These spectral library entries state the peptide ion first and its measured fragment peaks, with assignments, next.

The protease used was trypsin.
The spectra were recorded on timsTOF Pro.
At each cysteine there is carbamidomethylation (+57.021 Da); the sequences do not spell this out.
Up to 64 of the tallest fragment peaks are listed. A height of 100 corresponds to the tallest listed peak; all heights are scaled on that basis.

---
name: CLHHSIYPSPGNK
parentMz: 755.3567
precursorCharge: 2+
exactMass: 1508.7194
mz: [599.306, 415.225, 746.853, 411.177, 762.369, 962.489, 548.234, 911.411, 748.348, 618.803, 746.354, 1099.544, 520.239, 1095.492, 635.262, 731.336, 730.337, 399.202, 876.457, 875.457, 550.270, 737.835, 581.297, 1077.481, 502.258, 582.280, 550.225, 398.193, 682.311, 625.280, 683.303, 501.237, 685.324, 583.276, 666.331, 675.343, 467.220, 636.277, 246.122, 261.152, 1249.554, 270.106, 740.859, 883.415, 531.202, 709.858, 473.247, 393.161, 397.217, 374.675, 611.300, 1097.480, 430.231, 549.229, 668.311, 954.456, 511.249, 636.215, 720.362, 748.233, 618.267, 473.235, 1236.589, 736.340]
height: [100, 89, 71, 60, 56, 51, 49, 49, 47, 45, 38, 34, 32, 31, 27, 25, 24, 18, 16, 16, 15, 14, 13, 12, 11, 10, 10, 10, 10, 9, 8, 7, 7, 7, 7, 7, 7, 7, 7, 7, 7, 6, 6, 6, 6, 6, 6, 6, 6, 6, 6, 6, 6, 5, 5, 5, 5, 5, 5, 5, 5, 5, 5, 5]
ann: ["y6", "y4", "precursor-17(2+)", "b3", "y7", "y9", "b4", "b7", "b6", "y11(2+)", "precursor-18(2+)", "y10", "a4", "b9", "b5", null, "b6-18", null, "y8 M+1", "y8", "y10(2+)", null, "y6-18", "b9-18", "y5", "y6-17", null, "y4-17", "b12(2+)", "b11(2+)", null, "internal HSIY", null, null, "y12-18(2+)", "y12(2+)", null, null, "a2", "y2", "b11", null, null, "a7", null, null, null, "b3-18", "y4-18", "b6(2+)", null, null, null, null, null, null, null, null, null, null, null, "y9-17(2+)", "y11", null]
Estimated confidence: secure

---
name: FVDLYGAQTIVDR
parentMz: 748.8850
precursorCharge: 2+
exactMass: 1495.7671
mz: [859.455, 1022.515, 362.167, 731.396, 1250.627, 802.430, 475.248, 603.337, 447.254, 610.316, 1135.600, 389.211, 638.311, 392.176, 247.141, 219.146, 695.331, 539.245, 502.295, 525.226, 593.292, 842.435, 328.185, 740.378, 766.366, 714.374, 511.760, 1005.492, 480.206, 841.441, 290.146, 492.242, 738.373, 977.456, 1004.505, 376.184, 785.415, 585.330, 503.254, 491.243, 568.803, 667.304, 453.238, 592.307, 568.304, 739.882, 996.486, 366.188, 568.268, 410.204, 668.338, 815.428, 582.253, 603.307, 430.226, 653.285, 625.814, 565.293, 1233.612, 619.307, 425.225, 337.185, 596.265, 859.492]
height: [100, 54, 51, 25, 22, 19, 17, 15, 15, 13, 9, 9, 7, 7, 6, 6, 5, 5, 5, 4, 4, 4, 4, 4, 4, 3, 3, 3, 3, 2, 2, 2, 2, 2, 2, 2, 2, 2, 2, 2, 2, 2, 1, 1, 1, 1, 1, 1, 1, 1, 1, 1, 1, 1, 1, 1, 1, 1, 1, 1, 1, 1, 1, 1]
ann: ["y8", "y9", "b3", "y6", "y11", "y7", "b4", "y5", "a4", "a5", "y10", "y3", "b5", "internal DLY", "b2", "a2", "b6", null, "y4", null, null, "y8-17", "internal VDL", "precursor-17(2+)", "b7", "y6-17", "y9(2+)", "y9-17", null, "y8-18", "y2", null, "a7", "b9-18", "y9-18", null, "y7-17", "y5-18", "y9-17(2+)", "internal VDLY", "y10(2+) M+1", null, null, null, "y10(2+)", "precursor-18(2+)", null, null, null, null, null, null, null, null, "y8(2+)", null, "y11(2+)", null, "y11-17", null, null, null, null, null]
Estimated confidence: secure